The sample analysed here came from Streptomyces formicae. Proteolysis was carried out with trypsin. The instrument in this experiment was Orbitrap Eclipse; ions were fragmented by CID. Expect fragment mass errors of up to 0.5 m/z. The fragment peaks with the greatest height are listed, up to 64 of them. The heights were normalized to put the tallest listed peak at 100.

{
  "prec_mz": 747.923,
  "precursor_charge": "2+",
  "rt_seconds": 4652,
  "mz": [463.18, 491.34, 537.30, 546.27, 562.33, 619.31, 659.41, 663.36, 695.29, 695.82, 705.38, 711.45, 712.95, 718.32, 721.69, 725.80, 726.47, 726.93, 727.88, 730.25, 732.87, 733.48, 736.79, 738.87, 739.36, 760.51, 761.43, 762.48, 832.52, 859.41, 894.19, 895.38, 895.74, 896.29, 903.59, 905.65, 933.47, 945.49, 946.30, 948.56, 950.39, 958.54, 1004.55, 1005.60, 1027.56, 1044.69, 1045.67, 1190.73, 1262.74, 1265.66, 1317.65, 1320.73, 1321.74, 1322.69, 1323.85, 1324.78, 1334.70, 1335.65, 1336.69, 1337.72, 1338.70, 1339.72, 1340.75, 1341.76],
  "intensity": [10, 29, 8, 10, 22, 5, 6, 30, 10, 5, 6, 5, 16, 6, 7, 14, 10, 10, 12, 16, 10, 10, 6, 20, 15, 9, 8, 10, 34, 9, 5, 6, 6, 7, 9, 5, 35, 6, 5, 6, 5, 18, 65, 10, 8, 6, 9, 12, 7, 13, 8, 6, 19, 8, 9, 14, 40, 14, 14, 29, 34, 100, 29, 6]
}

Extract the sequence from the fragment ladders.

From precursor m/z 747.923 and charge 2+, the neutral mass comes to 1493.831 Da.

y series | from C-terminus | start H2O + H+ (19.018):
y? 537.30: +518.28 = a stretch of undetermined residues
y? 832.52: +295.22 = a stretch of undetermined residues
y? 933.47: +100.95 = T
y? 1004.55: +71.08 = A
Final y -> MH+: 490.29 = W with the terminal +304.21

The b ladder begins at 1.007 (a proton) and is read from the N-terminus:
b1 491.34: +490.33 = W with the terminal +304.21
b2 562.33: +70.99 = A
b3 663.36: +101.03 = T
b4 760.51: +97.15 = P
b5 859.41: +98.90 = V
b6 958.54: +99.13 = V
b7 1045.67: +87.13 = S
b9 1320.73: +275.06 = a gap, perhaps C(+57.02) + D, or F + Q, or M(+15.99) + Q
Interval from the last b ion to the full peptide (MH+ less H2O): 156.10 = R

The steps fix [TMTpro]-WATPVVS[gap 275.06]R, where a mass stands for residues that they leave open.

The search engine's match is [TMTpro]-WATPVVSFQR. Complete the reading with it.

275.06 = FQ (calculated 275.127)
Whole peptide: calculated 1493.832 Da, measured 1493.831.

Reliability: firm, 99%
Matched peaks:
  463.18 a1
  491.34 b1
  537.30 y4
  562.33 b2
  619.31 y5-NH3
  663.36 b3
  718.32 y6-NH3
  738.87 parent-H2O(2+)
  760.51 b4
  832.52 y7
  859.41 b5
  933.47 y8
  958.54 b6
  1004.55 y9
  1005.60 y9+i
  1027.56 b7-H2O
  1045.67 b7
  1320.73 b9